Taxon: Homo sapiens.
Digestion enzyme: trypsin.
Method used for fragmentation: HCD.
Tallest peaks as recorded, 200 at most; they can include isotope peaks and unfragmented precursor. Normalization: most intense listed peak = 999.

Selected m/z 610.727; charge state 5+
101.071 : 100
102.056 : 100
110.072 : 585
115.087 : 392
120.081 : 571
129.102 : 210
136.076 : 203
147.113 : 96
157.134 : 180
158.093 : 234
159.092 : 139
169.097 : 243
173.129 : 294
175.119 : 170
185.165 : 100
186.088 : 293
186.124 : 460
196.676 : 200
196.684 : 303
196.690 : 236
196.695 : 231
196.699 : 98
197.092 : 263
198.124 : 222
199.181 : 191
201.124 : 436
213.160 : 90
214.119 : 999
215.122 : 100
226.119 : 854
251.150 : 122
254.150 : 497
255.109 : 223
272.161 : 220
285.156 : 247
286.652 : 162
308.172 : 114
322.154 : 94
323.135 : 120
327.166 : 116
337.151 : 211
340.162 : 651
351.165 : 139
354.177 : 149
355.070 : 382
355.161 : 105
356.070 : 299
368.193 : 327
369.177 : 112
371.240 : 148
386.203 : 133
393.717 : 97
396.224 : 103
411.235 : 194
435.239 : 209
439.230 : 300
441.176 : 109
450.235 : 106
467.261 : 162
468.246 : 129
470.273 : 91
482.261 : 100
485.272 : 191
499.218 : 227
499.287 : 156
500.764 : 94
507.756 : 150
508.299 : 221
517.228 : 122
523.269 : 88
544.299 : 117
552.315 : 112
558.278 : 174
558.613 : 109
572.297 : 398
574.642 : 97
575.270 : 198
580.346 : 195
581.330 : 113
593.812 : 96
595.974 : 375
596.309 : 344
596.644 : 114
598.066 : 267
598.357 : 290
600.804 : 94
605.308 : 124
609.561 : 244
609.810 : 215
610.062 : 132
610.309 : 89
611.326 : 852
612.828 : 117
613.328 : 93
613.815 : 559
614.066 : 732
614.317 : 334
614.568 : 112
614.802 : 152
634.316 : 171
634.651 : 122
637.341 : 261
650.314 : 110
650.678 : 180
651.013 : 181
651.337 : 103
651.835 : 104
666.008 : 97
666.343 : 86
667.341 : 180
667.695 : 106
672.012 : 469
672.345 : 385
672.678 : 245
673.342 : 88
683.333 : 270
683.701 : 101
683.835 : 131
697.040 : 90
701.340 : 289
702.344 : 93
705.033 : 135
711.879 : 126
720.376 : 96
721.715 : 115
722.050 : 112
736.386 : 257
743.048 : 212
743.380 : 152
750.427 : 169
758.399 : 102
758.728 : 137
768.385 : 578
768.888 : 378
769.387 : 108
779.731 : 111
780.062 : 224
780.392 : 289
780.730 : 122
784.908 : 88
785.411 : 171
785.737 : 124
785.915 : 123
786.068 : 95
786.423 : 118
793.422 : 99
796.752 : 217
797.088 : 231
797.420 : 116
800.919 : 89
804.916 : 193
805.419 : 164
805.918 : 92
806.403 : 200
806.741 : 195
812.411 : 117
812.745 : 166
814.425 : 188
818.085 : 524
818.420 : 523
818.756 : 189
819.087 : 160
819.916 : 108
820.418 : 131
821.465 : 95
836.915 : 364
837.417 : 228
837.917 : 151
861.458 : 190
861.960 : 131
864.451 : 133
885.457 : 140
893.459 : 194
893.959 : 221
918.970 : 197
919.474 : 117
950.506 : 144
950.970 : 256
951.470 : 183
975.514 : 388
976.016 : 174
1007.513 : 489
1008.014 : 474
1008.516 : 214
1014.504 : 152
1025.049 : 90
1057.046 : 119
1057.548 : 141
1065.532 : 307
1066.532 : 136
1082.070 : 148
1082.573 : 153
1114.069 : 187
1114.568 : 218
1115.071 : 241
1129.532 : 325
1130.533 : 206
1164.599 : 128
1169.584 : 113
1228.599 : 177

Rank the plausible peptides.
VNASLLPQNVLDLHGLHVDEALEHLM[Oxidation]R
Match probability: 99%

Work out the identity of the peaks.
y1+ = 175.12 | y2+ = 322.15 | y3+ = 435.24 | y4+ = 572.30 | y4++ = 286.65 | y5+ = 701.34 | y6+ = 814.43 | y7+ = 885.46 | y8+ = 1014.50 | y8++ = 507.76 | y9+ = 1129.53 | y10+ = 1228.60 | y10++ = 614.80 | y11++ = 683.33 | y13++ = 768.39 | y14++ = 836.92 | y14+++ = 558.28 | y15++ = 893.46 | y15+++ = 595.97 | y16++ = 950.97 | y16+++ = 634.32 | y17++ = 1007.51 | y17+++ = 672.01 | y18++ = 1057.05 | y18+++ = 705.03 | y19++ = 1114.07 | y19+++ = 743.05 | y21+++ = 818.09 | b2+ = 214.12 | b3+ = 285.16 | b5+ = 485.27 | b6+ = 598.36 | y1-NH3+ = 158.09 | y3-CH4SO+ = 371.24 | y4-CH4SO+ = 508.30 | y5-CH4SO+ = 637.34 | y6-CH4SO+ = 750.43 | y7-CH4SO+ = 821.47 | y8-CH4SO+ = 950.51 | y9-CH4SO+ = 1065.53 | y10-CH4SO+ = 1164.60 | y11-CH4SO++ = 651.34 | y13-CH4SO++ = 736.39 | y14-CH4SO++ = 804.92 | y15-CH4SO++ = 861.46 | y16-CH4SO++ = 918.97 | y17-CH4SO++ = 975.51 | y18-CH4SO++ = 1025.05 | y19-CH4SO++ = 1082.07 | y20-NH3++ = 1169.58 | b2-NH3+ = 197.09 | b4-H2O+ = 354.18 | b4-NH3+ = 355.16 | b5-H2O+ = 467.26 | b5-NH3+ = 468.25 | b6-H2O+ = 580.35 | b6-NH3+ = 581.33 | a2+ = 186.12 | internal-SL-CO = 173.13 | internal-VL-CO = 185.17 | internal-NA = 186.09 | internal-PQ-CO = 198.12 | internal-SL = 201.12 | internal-VL = 213.16 | internal-PQ = 226.12 | internal-LH = 251.15 | internal-ASL-H2O = 254.15 | internal-ASL = 272.16 | internal-LHG = 308.17 | internal-PQN = 340.16 | internal-NASL = 386.20 | internal-PQNV = 439.23 | internal-PQNVL = 552.32 | internal-PQNVLD = 667.34 | imm(Q) = 101.07 | imm(E) = 102.06 | imm(H) = 110.07 | b2+ iso1 = 215.12 | y14+++ iso1 = 558.61 | y15+++ iso1 = 596.31 | y15+++ iso2 = 596.64 | y16+++ iso1 = 634.65 | y11-CH4SO++ iso1 = 651.84 | y17+++ iso1 = 672.35 | y17+++ iso2 = 672.68 | y11++ iso1 = 683.84 | y5+ iso1 = 702.34 | y19+++ iso1 = 743.38 | y13++ iso1 = 768.89 | y13++ iso2 = 769.39 | y14-CH4SO++ iso1 = 805.42 | y14-CH4SO++ iso2 = 805.92 | y21+++ iso1 = 818.42 | y21+++ iso2 = 818.76 | y21+++ iso3 = 819.09 | y14++ iso1 = 837.42 | y14++ iso2 = 837.92 | y15-CH4SO++ iso1 = 861.96 | y15++ iso1 = 893.96 | y16-CH4SO++ iso1 = 919.47 | y16++ iso1 = 951.47 | y17-CH4SO++ iso1 = 976.02 | y17++ iso1 = 1008.01 | y17++ iso2 = 1008.52 | y18++ iso1 = 1057.55 | y9-CH4SO+ iso1 = 1066.53 | y19-CH4SO++ iso1 = 1082.57 | y19++ iso1 = 1114.57 | y19++ iso2 = 1115.07 | y9+ iso1 = 1130.53

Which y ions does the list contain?
y1, y2, y3, y4, y5, y6, y7, y8, y9, y10, y11, y13, y14, y15, y16, y17, y18, y19 and y21.